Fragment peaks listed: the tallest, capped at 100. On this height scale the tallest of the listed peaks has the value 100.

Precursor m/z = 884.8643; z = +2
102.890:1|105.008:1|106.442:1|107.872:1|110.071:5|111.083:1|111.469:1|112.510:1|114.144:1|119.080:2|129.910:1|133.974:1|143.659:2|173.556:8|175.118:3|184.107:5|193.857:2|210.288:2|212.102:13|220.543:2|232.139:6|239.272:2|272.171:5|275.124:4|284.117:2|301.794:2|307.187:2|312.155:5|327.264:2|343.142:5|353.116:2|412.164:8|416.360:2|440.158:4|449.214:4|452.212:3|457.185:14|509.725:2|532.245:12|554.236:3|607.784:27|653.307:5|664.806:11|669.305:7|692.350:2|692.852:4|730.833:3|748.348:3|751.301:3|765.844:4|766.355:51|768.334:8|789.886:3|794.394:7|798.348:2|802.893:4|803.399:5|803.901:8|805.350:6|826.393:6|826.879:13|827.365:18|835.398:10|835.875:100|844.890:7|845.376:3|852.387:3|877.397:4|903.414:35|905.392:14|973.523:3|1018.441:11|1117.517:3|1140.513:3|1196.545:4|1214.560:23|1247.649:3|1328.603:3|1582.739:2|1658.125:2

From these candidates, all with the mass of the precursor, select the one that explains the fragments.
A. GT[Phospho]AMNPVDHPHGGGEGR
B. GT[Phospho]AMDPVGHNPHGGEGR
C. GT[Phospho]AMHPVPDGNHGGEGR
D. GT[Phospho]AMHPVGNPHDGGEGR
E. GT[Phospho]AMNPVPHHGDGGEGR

A
Match counts for b and y ions: 15 for A, 5 for B, 5 for C, 5 for D and 11 for E.

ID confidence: confident, 99%
Assignments: immonium H at 110.071, y1 at 175.118, b3-H3PO4 at 212.102, y2 at 232.139, internal PVD at 312.155, b4-H3PO4 at 343.142, internal PVDH at 449.214, y9++ at 452.212, b5-H3PO4 at 457.185, y10++ at 509.725, y6 at 532.245, b6-H3PO4 at 554.236, y12++ at 607.784, b7-H3PO4 at 653.307, y13++ at 664.806, y7 at 669.305, y8-H2O at 748.348, y15++ at 765.844, y8 at 766.355, b8-H3PO4 at 768.334, precursor-H3PO4++ at 835.875, y9 at 903.414, b9-H3PO4 at 905.392, y10 at 1018.441, y11 at 1117.517, y12 at 1214.560, y13 at 1328.603